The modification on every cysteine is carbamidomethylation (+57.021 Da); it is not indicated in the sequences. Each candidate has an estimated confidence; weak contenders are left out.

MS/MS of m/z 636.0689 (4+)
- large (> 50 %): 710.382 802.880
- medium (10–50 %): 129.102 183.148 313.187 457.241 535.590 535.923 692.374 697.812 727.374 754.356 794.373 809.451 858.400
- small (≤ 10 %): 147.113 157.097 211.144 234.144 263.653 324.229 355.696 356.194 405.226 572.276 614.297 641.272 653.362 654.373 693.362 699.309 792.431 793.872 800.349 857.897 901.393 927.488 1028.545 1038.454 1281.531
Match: (+43.01)-TPKSPVGVQPILNEHTFCAGMSK - highly likely, 90%
PTMs: carbamylation on the N-terminus; Theoretical neutral mass: 2540.2516 Da; Precursor error: -2.0 ppm; Intensity explained: 88%; Cleavages seen: 13 of 22; From protein: Haptoglobin (HP, P00738); Residues: 323-345; Protein's organism: Homo sapiens
Labelled peaks: y1-H2O = 129.102, y1 = 147.113, internal VG = 157.097, internal PI-CO = 183.148, internal PI = 211.144, y2 = 234.144, internal PKS = 313.187, internal PIL = 324.229, b7^2 = 355.696, b8^2 = 405.226, b4 = 457.241, y14^3 = 535.590, y14^3 13C = 535.923, y11^2 = 641.272, b6 = 653.362, b7-H2O = 692.374, b7-NH3 = 693.362, y12^2 = 697.812, b7 = 710.382, y13^2 = 754.356, b8-NH3 = 792.431, y14-H2O^2 = 793.872, y14-NH3^2 = 794.373, y7 = 800.349, y14^2 = 802.880, b8 = 809.451, y15-H2O^2 = 857.897, y15-NH3^2 = 858.400, y8 = 901.393, y9 = 1038.454, y11 = 1281.531

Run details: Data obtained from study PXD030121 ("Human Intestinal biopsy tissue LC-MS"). The origin of the sample is Homo sapiens. enzyme=trypsin. Data were collected with HCD fragmentation on Orbitrap Exploris 480.